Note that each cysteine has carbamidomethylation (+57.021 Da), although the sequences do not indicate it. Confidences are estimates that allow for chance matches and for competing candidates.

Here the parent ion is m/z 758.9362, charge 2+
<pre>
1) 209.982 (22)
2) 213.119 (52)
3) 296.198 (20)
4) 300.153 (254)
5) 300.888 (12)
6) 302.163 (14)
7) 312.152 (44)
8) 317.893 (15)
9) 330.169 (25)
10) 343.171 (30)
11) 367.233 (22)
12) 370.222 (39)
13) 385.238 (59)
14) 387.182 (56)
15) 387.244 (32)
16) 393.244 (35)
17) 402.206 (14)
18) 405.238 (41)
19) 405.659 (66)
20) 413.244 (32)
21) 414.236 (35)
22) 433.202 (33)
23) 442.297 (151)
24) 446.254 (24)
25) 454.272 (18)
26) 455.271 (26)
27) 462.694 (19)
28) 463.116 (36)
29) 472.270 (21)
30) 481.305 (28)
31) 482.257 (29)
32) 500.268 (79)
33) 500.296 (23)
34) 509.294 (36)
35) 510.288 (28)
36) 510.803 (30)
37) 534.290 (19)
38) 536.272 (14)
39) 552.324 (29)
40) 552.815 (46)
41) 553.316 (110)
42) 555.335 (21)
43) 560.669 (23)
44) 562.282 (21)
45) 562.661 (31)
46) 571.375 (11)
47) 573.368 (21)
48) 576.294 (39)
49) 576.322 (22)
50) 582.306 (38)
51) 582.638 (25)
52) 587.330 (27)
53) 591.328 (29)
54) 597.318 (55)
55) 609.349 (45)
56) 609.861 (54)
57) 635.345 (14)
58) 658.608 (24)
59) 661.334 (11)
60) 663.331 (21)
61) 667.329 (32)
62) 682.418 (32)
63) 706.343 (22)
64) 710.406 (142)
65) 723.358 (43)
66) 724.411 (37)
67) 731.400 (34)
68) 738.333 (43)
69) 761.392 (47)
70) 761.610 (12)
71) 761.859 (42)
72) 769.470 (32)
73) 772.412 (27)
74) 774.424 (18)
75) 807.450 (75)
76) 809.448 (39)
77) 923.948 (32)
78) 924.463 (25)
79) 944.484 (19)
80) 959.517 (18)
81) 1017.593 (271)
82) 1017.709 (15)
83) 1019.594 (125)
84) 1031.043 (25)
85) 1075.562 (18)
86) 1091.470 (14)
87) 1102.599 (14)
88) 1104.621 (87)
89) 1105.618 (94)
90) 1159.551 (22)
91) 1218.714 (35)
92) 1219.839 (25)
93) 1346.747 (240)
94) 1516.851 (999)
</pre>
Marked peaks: 296.198 PVV internal; 300.153 b3+; 413.244 b4+; 442.297 y4+; 482.257 b5-H2O+; 500.268 b5+; 509.294 y9++; 552.815 y10++; 562.282 PHMPV internal; 576.294 PLPHM internal; 597.318 b6+; 609.349 y11++; 710.406 b7+; 807.450 b8+; 1017.593 y9+; 1075.562 b10+; 1104.621 y10+; 1105.618 y10+ iso1; 1346.747 y12+; 1516.851 prec+
Suggested sequence: AVQ(deam)ISPLPHMPVVK - 99%
PTMs: deamidation on Q3 | Molecular formula: C70H117N17O18S | Theoretical neutral mass: 1515.8483 Da | Matched intensity: 55% | Observed mass: 1515.858 Da | Order not fixed by the main ion series: A1-V2, H9-M10, P11-K14

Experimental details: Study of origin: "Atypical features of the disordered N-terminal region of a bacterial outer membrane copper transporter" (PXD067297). The sample was sourced from Caulobacter vibrioides NA1000. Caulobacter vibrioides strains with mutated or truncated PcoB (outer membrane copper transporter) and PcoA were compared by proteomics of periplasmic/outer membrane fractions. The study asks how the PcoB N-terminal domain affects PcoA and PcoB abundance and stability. Recorded for this sample: strain: NA1000; medium: PYE. Enzymatic digestion was performed using trypsin. The data come from timsTOF Pro.